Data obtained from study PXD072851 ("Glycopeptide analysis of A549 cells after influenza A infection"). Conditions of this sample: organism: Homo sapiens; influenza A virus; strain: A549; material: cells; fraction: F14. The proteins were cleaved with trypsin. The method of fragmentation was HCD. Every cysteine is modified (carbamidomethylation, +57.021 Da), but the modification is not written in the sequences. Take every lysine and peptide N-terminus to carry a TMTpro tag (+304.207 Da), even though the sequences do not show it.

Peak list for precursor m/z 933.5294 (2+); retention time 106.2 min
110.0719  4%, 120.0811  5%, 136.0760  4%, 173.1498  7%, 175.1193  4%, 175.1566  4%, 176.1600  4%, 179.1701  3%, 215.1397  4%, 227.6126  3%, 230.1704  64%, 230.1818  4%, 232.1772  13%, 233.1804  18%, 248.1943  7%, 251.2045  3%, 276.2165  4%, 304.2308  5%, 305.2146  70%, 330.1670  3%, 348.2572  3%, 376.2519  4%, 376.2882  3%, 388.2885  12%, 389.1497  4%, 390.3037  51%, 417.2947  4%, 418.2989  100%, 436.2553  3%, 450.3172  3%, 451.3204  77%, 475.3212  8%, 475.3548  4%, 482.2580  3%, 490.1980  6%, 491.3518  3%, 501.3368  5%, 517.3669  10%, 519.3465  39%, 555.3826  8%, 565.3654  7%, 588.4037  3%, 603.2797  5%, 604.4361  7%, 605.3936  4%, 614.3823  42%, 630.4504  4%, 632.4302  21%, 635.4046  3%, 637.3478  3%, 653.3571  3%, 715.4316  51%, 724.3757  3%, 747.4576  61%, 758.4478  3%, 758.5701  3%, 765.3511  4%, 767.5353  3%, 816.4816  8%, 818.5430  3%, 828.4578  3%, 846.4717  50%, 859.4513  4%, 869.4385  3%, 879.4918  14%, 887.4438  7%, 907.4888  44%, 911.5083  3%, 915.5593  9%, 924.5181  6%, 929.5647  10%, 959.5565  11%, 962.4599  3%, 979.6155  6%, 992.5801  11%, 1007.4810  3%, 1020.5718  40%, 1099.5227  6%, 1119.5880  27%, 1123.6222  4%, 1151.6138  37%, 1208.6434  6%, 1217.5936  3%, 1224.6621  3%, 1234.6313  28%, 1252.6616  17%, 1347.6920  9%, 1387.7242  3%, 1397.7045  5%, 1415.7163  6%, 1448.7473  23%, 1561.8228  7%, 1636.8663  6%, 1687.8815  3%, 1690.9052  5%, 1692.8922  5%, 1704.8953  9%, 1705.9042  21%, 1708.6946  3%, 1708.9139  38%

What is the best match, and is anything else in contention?
ITLDCIMTYK
Estimated confidence: strong

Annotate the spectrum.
{"y1": 451.3204, "y2": 614.3823, "y3": 715.4316, "y4": 846.4717, "y5": 959.5565, "y6": 1119.5880, "y8": 1347.6920, "y9": 1448.7473, "b1": 418.2989, "b2": 519.3465, "b3": 632.4302, "b4": 747.4576, "b5": 907.4888, "b6": 1020.5718, "b7": 1151.6138, "b8": 1252.6616, "b9": 1415.7163, "y4-18": 828.4578, "y7-17": 1217.5936, "b2-18": 501.3368, "b9-18": 1397.7045, "a1": 390.3037, "a2": 491.3518, "a3": 604.4361, "a5": 879.4918, "a6": 992.5801, "a7": 1123.6222, "a8": 1224.6621, "a9": 1387.7242, "p-18^2+": 924.5181, "int(TL)": 215.1397, "int(TLD)": 330.1670, "int(LDC)": 389.1497, "int(TLDC)": 490.1980, "imm Y": 136.0760, "whole tag": 305.2146}

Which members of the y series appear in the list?
y1, y2, y3, y4, y5, y6, y8 and y9.

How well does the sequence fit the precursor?
Error in ppm: +8.3 (calculated m/z 933.5217).